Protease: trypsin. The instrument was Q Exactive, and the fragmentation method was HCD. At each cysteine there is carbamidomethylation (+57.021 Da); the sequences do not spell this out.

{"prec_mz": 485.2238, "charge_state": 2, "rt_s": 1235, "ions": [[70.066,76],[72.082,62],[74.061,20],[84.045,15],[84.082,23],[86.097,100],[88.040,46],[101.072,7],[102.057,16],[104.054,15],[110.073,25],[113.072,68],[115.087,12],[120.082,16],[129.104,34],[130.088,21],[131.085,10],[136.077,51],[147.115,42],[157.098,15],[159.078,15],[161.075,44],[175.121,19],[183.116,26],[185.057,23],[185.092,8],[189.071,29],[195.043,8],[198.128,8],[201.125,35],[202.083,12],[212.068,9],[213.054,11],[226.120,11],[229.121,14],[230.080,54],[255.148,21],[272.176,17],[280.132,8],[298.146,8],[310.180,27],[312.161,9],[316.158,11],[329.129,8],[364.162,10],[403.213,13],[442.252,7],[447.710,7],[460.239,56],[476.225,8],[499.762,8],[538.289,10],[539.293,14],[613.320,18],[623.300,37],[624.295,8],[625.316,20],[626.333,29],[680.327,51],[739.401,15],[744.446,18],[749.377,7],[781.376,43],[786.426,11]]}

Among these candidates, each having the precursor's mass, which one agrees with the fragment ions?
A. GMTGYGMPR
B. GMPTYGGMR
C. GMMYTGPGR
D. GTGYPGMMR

Selected: A, GMTGYGMPR.

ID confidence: 0.99
Peak assignments: 70.066 is Imm-P, 74.061 is Imm-T, 104.054 is Imm-M, 136.077 is Imm-Y, 161.075 is a2, 175.121 is y1, 189.071 is b2, 255.148 is y2-NH3, 272.176 is y2, 312.161 is y5++, 329.129 is b4-H2O, 403.213 is y3, 447.710 is y8-H2O++, 460.239 is y4, 476.225 is precursor-H2O++, 623.300 is y5, 680.327 is y6, 781.376 is y7